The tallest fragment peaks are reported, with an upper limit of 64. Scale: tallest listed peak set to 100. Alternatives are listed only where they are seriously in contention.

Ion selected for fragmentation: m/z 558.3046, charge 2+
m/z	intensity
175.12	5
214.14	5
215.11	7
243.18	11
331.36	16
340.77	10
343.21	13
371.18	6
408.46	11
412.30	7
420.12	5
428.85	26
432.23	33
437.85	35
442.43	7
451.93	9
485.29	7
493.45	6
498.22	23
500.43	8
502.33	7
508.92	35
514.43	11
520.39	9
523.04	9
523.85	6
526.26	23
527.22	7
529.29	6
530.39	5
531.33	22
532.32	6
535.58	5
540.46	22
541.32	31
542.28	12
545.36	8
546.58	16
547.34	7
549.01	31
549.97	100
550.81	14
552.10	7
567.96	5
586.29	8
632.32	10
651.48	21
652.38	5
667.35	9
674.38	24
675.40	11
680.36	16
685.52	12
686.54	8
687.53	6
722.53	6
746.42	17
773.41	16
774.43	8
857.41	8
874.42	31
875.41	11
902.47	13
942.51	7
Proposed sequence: VNEVEELKR
Confidence in the match: 98%
Competing matches: none found
Modified residues: none
Molecular formula: C47H82N14O17
Monoisotopic mass: 1114.5982 Da
Bond coverage: 6 of 8
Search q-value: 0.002
Stretches of unproven order: E6-K8
Marked peaks: 175.12 y1; 214.14 b2; 343.21 b3; 451.93 y7^2+; 508.92 y8^2+; 545.36 y4; 549.01 precursor-H2O^2+; 674.38 y5; 675.40 y5 isotope; 773.41 y6; 774.43 y6 isotope; 902.47 y7

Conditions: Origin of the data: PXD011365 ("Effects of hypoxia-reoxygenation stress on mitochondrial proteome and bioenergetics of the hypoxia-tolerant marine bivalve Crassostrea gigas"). Taxon: Magallana gigas. Sample details: material: gill mitochondria; extract: phosphoprotein-enriched mitochondrial proteins. Digested with trypsin. Fragment m/z values are accurate only to about 0.5.